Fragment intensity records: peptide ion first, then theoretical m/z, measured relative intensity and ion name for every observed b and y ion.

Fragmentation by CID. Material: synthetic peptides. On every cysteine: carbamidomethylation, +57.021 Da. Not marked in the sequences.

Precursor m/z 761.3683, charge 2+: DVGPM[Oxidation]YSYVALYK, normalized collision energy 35
    m/z 215.1026 rel 1 label b2
    m/z 272.1241 rel 1 label b3
    m/z 310.1761 rel 4 label y2
    m/z 369.1768 rel 1 label b4
    m/z 423.2602 rel 2 label y3
    m/z 494.2973 rel 4 label y4
    m/z 503.7658 rel 1 label y8^2
    m/z 516.2123 rel 1 label b5
    m/z 577.2836 rel 2 label y9^2
    m/z 593.3657 rel 2 label y5
    m/z 625.8099 rel 29 label y10^2
    m/z 654.3207 rel 100 label y11^2
    m/z 679.2756 rel 2 label b6
    m/z 703.8549 rel 4 label y12^2
    m/z 756.4291 rel 1 label y6
    m/z 843.4611 rel 6 label y7
    m/z 929.3710 rel 1 label b8
    m/z 1006.5244 rel 6 label y8
    m/z 1028.4393 rel 2 label b9
    m/z 1099.4764 rel 1 label b10
    m/z 1153.5598 rel 1 label y9
    m/z 1212.5605 rel 3 label b11
    m/z 1250.6125 rel 1 label y10
    m/z 1307.6340 rel 4 label y11
    m/z 1375.6239 rel 1 label b12

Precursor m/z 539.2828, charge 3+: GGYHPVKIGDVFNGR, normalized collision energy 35
    m/z 175.1190 rel 1 label y1
    m/z 208.0899 rel 1 label b4^2
    m/z 232.1404 rel 1 label y2
    m/z 247.1295 rel 1 label y4^2
    m/z 256.6162 rel 1 label b5^2
    m/z 278.1135 rel 1 label b3
    m/z 296.6637 rel 1 label y5^2
    m/z 306.1505 rel 1 label b6^2
    m/z 346.1833 rel 5 label y3
    m/z 354.1772 rel 1 label y6^2
    m/z 370.1979 rel 3 label b7^2
    m/z 382.6879 rel 1 label y7^2
    m/z 415.1725 rel 25 label b4
    m/z 426.7400 rel 13 label b8^2
    m/z 439.2299 rel 8 label y8^2
    m/z 455.2507 rel 6 label b9^2
    m/z 493.2518 rel 27 label y4
    m/z 503.2774 rel 17 label y9^2
    m/z 512.7642 rel 14 label b10^2
    m/z 552.8116 rel 3 label y10^2
    m/z 562.2984 rel 8 label b11^2
    m/z 592.3202 rel 22 label y5
    m/z 601.3380 rel 100 label y11^2
    m/z 611.2936 rel 8 label b6
    m/z 635.8326 rel 3 label b12^2
    m/z 669.8675 rel 13 label y12^2
    m/z 692.8541 rel 3 label b13^2
    m/z 707.3471 rel 11 label y6
    m/z 721.3647 rel 2 label b14^2
    m/z 739.3886 rel 11 label b7
    m/z 751.3992 rel 4 label y13^2
    m/z 764.3686 rel 28 label y7
    m/z 852.4727 rel 2 label b8
    m/z 877.4526 rel 7 label y8
    m/z 909.4941 rel 1 label b9
    m/z 1005.5476 rel 1 label y9
    m/z 1024.5210 rel 1 label b10
    m/z 1104.6160 rel 1 label y10
    m/z 1123.5895 rel 1 label b11
    m/z 1201.6688 rel 1 label y11

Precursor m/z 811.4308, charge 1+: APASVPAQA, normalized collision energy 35
    m/z 240.1343 rel 1 label b3
    m/z 289.1506 rel 2 label y3
    m/z 327.1663 rel 1 label b4
    m/z 386.2034 rel 100 label y4
    m/z 426.2347 rel 13 label b5
    m/z 485.2718 rel 4 label y5
    m/z 523.2875 rel 1 label b6
    m/z 572.3038 rel 2 label y6
    m/z 594.3246 rel 5 label b7
    m/z 643.3409 rel 1 label y7
    m/z 722.3832 rel 15 label b8
    m/z 740.3937 rel 2 label y8